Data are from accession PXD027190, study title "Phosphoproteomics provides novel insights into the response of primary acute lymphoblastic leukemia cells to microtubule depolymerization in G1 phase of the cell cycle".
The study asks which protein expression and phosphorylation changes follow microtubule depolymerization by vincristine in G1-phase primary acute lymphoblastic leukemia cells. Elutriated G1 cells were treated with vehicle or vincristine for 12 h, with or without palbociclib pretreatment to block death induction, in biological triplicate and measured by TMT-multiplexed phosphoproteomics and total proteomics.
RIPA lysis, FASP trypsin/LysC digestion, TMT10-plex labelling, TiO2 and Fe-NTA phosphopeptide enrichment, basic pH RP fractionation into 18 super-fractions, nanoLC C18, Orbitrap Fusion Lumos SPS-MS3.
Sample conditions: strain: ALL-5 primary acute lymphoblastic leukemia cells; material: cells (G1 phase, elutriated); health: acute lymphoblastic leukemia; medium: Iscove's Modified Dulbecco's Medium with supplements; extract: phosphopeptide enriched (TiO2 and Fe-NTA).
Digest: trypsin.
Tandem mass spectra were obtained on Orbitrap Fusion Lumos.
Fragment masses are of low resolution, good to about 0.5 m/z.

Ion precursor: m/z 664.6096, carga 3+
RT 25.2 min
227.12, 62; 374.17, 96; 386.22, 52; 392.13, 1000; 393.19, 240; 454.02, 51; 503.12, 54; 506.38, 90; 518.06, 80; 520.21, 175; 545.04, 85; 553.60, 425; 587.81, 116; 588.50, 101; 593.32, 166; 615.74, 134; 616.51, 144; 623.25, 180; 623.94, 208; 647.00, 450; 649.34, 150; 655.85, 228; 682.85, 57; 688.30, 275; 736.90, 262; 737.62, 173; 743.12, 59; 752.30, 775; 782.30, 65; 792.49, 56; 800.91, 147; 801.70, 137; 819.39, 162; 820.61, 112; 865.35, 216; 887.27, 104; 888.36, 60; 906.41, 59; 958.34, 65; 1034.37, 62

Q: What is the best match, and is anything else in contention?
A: [+229.1629]-FESPESQAS[+79.9663]AEQPEM[+15.9949] - 0.99

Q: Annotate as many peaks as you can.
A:
374.17  y3-18
392.13  y3
393.19  y3 isotope
503.12  y4-17
506.38  b2
520.21  y4
553.60  b8(2+)
587.81  b9-98(2+)
593.32  b3
623.25  b10-98(2+)
649.34  y5
688.30  b11-98(2+)
736.90  b11(2+)
752.30  b12-98(2+)
819.39  b5
865.35  b14-98(2+)
887.27  y7
906.41  b6
958.34  y8
1034.37  b7

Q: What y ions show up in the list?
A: y3, y4, y5, y7 and y8.